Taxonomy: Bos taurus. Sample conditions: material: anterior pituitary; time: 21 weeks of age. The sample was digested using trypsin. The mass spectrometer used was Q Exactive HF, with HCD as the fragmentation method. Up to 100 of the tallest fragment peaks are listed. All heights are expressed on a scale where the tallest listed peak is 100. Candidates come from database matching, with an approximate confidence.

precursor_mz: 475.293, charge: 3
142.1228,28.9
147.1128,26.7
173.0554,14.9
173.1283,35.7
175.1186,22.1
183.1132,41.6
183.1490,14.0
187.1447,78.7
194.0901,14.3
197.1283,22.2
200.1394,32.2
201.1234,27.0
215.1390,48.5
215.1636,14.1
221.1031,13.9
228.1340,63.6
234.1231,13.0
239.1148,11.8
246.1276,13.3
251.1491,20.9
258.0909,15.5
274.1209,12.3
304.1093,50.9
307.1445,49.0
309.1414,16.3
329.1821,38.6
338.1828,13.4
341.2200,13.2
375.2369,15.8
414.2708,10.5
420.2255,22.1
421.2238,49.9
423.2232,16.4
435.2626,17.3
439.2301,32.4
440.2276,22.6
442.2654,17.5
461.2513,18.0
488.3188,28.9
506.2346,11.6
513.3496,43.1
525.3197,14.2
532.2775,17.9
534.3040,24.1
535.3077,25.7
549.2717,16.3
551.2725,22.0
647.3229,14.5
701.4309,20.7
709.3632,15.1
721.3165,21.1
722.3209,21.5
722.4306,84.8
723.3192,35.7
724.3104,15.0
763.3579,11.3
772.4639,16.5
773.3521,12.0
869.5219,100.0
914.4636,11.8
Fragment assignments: y1 +K = 147.1128, y4 +PLR = 513.3496, y6 +ST = 701.4309, y7 +A = 772.4639, y8 +P = 869.5219, y8^2 = 435.2626, b2 +IT = 215.1390, b4 +LN = 442.2654, y3-NH3^2 = 200.1394, b2-H2O = 197.1283, a2 = 187.1447, a4 = 414.2708, int(TLN) = 329.1821, int(LNL) = 341.2200
Potential peptides:
1. ITLNLPASTPLRK (confident)
Molecular formula: C64H114N18O18; Share of listed intensity explained: 31%; Measured neutral mass: 1422.857 Da; Stretches of unproven order: I1-T2, L3-N4, S8-T9, P10-R12
Likely also present: SLHTLFGDELC(cam)K, 3+, precursor 473.90. Ions: b2 = 201.1234, y2 = 307.1445, b3 = 338.1828, y3 = 420.2255, b4 = 439.2301, y4 = 549.2717, y6 = 721.3165